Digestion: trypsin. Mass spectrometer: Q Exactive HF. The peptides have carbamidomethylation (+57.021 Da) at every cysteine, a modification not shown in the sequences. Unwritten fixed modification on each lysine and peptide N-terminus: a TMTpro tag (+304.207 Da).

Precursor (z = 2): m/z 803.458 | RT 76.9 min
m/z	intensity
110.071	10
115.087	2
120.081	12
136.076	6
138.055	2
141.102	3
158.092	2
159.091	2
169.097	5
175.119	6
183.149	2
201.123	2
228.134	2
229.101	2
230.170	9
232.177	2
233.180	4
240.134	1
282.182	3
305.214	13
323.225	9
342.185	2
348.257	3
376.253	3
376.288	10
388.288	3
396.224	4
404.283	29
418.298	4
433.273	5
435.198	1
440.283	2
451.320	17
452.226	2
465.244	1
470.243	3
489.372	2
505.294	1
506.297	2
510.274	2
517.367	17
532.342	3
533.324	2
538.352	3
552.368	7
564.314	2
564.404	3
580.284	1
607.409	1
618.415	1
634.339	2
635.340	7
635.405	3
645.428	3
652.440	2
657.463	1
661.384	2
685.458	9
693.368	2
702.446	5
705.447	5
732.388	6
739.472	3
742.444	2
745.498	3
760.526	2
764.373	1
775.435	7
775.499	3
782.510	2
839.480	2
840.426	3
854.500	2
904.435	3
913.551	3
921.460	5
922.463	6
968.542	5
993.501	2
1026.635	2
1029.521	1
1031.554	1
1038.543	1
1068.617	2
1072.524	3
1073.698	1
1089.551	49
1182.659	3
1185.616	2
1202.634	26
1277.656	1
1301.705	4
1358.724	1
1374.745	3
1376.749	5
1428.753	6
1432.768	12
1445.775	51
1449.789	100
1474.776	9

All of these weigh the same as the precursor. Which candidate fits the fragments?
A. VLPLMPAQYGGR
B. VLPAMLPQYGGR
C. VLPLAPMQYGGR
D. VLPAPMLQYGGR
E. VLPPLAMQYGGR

The answer is D, VLPAPMLQYGGR.

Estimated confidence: 99%
What each peak is: 175.12 (y1), 452.23 (y4), 580.28 (y5), 693.37 (y6), 921.46 (y8), 1089.55 (y10), 1202.63 (y11), 404.28 (b1), 517.37 (b2), 685.46 (b4), 782.51 (b5), 913.55 (b6), 1026.64 (b7), 158.09 (y1-NH3), 435.20 (y4-NH3), 904.44 (y8-NH3), 1072.52 (y10-NH3), 1185.62 (y11-NH3), 376.29 (a1), 489.37 (a2), 657.46 (a4), 282.18 (int. LPA), 342.19 (int. PML), 470.24 (int. PMLQ), 510.27 (int. PAPML), 136.08 (immonium Y), 305.21 (whole tag), 922.46 (y8 M+1)